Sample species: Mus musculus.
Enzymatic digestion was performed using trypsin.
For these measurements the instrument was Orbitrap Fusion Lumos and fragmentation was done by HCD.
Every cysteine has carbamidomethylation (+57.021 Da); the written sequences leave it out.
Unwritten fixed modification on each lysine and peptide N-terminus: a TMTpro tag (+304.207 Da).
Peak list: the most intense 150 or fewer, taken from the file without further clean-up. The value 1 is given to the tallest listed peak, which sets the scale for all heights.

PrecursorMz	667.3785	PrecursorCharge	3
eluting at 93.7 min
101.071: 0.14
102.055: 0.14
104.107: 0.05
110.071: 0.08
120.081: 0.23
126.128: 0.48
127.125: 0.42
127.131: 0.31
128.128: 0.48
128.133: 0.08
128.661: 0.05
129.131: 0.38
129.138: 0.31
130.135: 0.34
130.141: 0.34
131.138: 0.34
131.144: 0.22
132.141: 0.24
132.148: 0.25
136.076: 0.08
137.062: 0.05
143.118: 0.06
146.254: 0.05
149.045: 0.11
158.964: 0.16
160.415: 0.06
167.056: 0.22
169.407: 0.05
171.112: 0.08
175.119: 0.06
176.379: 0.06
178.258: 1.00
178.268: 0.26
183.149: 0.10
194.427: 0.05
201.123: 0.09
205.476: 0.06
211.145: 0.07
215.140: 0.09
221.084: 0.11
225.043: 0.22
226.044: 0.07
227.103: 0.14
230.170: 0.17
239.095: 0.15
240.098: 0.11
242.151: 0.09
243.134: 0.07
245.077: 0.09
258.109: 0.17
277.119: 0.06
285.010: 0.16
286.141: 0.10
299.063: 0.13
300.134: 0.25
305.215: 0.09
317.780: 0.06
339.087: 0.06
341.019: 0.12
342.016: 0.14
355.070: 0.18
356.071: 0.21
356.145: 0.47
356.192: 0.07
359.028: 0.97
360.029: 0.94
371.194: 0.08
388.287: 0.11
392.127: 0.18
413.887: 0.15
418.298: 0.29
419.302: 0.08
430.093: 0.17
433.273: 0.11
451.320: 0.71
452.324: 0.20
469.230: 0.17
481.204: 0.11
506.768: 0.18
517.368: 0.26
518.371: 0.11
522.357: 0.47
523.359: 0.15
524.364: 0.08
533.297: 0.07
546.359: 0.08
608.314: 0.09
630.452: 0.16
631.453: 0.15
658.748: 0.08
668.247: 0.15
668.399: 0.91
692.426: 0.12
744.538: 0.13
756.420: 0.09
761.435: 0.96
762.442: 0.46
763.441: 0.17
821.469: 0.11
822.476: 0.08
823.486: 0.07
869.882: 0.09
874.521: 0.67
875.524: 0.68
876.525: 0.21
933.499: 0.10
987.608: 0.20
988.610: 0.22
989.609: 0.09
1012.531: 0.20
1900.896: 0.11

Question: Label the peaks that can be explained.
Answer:
| m/z | ion |
|---|---|
| 451.32 | y1 +K |
| 522.36 | y2 +A |
| 756.42 | y4 +SM(ox) |
| 418.30 | b1 +L |
| 517.37 | b2 +V |
| 761.44 | b4 +ED |
| 874.52 | b5 +L |
| 987.61 | b6 +I |
| 692.43 | y4-CH4SO |
| 821.47 | y5-CH4SO |
| 371.19 | internal-IQE |
| 101.07 | imm(Q) |
| 102.06 | imm(E) |
| 305.22 | intact tag |
| 126.13 | reporter ion |
| 127.13 | reporter ion |
| 127.13 | reporter ion |
| 128.13 | reporter ion |
| 128.13 | reporter ion |
| 129.13 | reporter ion |
| 129.14 | reporter ion |
| 130.14 | reporter ion |
| 130.14 | reporter ion |
| 131.14 | reporter ion |
| 131.14 | reporter ion |
| 132.14 | reporter ion |
| 132.15 | reporter ion |
| 419.30 | b1 iso1 |
| 452.32 | y1 iso1 |
| 518.37 | b2 iso1 |
| 523.36 | y2 iso1 |
| 524.36 | y2 iso2 |
| 762.44 | b4 iso1 |
| 763.44 | b4 iso2 |
| 822.48 | y5-CH4SO iso1 |
| 823.49 | y5-CH4SO iso2 |
| 875.52 | b5 iso1 |
| 876.53 | b5 iso2 |
| 988.61 | b6 iso1 |
| 989.61 | b6 iso2 |

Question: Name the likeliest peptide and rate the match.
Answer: LVEDLIQESM(ox)AK
Conf.: 99%